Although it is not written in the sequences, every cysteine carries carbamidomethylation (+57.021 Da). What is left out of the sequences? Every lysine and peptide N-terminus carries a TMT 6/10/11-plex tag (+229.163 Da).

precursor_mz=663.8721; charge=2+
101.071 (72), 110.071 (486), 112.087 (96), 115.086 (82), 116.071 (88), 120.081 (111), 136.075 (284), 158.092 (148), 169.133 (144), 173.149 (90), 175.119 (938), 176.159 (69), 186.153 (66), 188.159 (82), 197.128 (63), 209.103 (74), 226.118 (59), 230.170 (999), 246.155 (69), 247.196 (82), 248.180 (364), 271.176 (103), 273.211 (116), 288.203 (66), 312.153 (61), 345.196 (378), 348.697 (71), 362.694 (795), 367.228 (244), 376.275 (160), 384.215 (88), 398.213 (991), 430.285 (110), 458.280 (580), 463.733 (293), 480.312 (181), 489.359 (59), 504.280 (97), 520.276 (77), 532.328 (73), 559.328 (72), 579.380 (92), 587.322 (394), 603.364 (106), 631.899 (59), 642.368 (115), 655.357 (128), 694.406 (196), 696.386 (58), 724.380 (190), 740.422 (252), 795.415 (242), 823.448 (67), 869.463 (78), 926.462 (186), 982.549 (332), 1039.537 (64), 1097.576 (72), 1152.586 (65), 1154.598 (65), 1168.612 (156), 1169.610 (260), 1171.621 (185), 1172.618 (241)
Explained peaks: 230.170 [intact tag]; 398.213 [b5^2]; 175.119 [y1]; 362.694 [b4^2]; 458.280 [b2]; 110.071 [imm. H]; 587.322 [b3]; 345.196 [b1]; 982.549 [y8]; 463.733 [b6^2]; 740.422 [y6]; 795.415 [b5]; 724.380 [b4]; 926.462 [b6]; 158.092 [y1-NH3]; 655.357 [precursor-NH3^2]; 430.285 [a2]; 603.364 [y5]; 271.176 [y2-NH3]; 112.087 [imm. R-NH3]; 869.463 [y7]; 520.276 [b7^2]; 209.103 [internal HA]; 532.328 [y4]; 559.328 [a3]; 288.203 [y2]; 1039.537 [b7]; 696.386 [a4]
Possible sequences:
1) DLEHAMLLR [very strong, 99%]
Mods: only the fixed ones | Elemental formula: C55[13C]4H100N15[15N]O16S | Theoretical neutral mass: 1325.7328 Da | Precursor error: -2.4 ppm | Share of listed intensity explained: 66% | Species: Mus musculus | Stretches of unproven order: none

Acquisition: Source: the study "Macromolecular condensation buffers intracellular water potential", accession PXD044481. Biological source: Mus musculus. Digestion enzyme: trypsin. Instrument used: Q Exactive. Fragmentation used: HCD.